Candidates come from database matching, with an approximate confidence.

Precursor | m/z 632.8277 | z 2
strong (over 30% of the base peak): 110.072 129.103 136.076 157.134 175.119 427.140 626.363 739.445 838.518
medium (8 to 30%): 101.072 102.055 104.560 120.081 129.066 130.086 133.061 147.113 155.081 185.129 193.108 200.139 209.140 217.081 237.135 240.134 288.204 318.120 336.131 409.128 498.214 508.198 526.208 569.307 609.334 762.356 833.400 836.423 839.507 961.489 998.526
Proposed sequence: EC[+57.0215]HVLPPAVSR
How sure: almost certain, 99%
Modified residues: carbamidomethylation on C2
Elemental formula: C54H89N17O16S
Theoretical neutral mass: 1263.6394 Da
Backbone bonds with an ion: 5 of 10
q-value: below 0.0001
Protein match: 23S rRNA (uracil(1939)-C(5))-methyltransferase RlmD (rlmD, Q7WI42)
Organism: Bordetella bronchiseptica
Stretches of unproven order: E1-H3, A8-S10
Fragment matches: y1+ 175.119; y6+ 626.363; y7+ 739.445; y8+ 838.518; b3+ 427.140; b4+ 526.208; b7+ 833.400; y6-NH3+ 609.334; b3-H2O+ 409.128; b4-H2O+ 508.198; a1+ 102.055; a4+ 498.214; int(HV-CO) 209.140; int(HV) 237.135; H immonium 110.072

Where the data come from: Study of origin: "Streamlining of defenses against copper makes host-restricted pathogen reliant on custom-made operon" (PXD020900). Sample: Bordetella bronchiseptica. Experimental condition: material: cells; medium: Stainer-Scholte medium. The protease here was trypsin. The data come from Q Exactive.